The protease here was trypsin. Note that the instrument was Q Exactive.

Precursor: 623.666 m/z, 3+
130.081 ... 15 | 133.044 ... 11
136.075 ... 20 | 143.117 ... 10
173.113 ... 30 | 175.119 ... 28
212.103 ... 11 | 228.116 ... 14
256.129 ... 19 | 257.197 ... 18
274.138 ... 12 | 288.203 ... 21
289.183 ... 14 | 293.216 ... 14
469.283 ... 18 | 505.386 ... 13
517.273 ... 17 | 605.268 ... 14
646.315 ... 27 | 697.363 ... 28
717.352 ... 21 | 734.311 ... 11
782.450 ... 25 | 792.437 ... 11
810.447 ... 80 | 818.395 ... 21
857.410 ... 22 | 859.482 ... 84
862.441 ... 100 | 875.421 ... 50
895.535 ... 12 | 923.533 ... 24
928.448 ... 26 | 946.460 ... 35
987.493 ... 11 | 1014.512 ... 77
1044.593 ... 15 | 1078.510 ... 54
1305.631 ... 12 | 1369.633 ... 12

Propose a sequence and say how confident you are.
#1 ENTRPVIIAGTAENVER - 0.99

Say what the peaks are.
y1+ (175.119) | y4+ (517.273) | y5+ (646.315) | y6+ (717.352) | y7+ (818.395) | y8+ (875.421) | y9+ (946.460) | b6+ (697.363) | b7+ (810.447) | b8+ (923.533) | y8-H2O+ (857.410) | y9-H2O+ (928.448) | b7-H2O+ (792.437) | a7+ (782.450) | a8+ (895.535)

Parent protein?
Protein LOW PSII ACCUMULATION 1, chloroplastic (LOC112294883, A9SDQ5, Physcomitrium patens), residues 308 to 324.